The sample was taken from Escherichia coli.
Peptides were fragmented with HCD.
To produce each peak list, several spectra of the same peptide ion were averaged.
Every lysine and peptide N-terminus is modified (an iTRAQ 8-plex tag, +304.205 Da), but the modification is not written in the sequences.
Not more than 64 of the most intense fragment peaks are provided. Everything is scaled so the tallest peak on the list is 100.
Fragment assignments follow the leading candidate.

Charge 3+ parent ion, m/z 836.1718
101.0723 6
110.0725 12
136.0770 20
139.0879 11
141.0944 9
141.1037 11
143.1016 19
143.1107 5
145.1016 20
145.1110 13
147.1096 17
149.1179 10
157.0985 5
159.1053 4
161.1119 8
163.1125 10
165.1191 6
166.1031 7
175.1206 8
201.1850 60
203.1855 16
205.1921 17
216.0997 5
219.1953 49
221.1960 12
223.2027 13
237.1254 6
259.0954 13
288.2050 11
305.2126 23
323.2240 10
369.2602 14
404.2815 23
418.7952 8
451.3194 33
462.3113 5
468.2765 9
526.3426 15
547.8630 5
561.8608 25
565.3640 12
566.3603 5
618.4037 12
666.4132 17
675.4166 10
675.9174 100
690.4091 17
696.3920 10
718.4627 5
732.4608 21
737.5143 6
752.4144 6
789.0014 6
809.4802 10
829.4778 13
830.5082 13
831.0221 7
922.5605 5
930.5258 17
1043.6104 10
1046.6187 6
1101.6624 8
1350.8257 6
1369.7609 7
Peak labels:
451.3194  y(1)
565.3640  y(2)
666.4132  y(3)
829.4778  y(4)
930.5258  y(5)
1043.6104  y(6)
737.5143  b(1)
369.2602  b(1)++
418.7952  b(2)++
462.3113  b(3)++
526.3426  b(4)++
561.8608  b(5)++
618.4037  b(6)++
1350.8257  b(7)
675.9174  b(7)++
732.4608  b(8)++
789.0014  b(9)++
830.5082  parent-NH3+++
101.0723  imm. Q
136.0770  imm. Y
305.2126  intact tag
566.3603  y(2) M+1
Assignment: KVSQALDILTYTNK (confidence 99%)
PTMs: only the fixed ones | Intensity explained: 43% | Protein's organism: Escherichia coli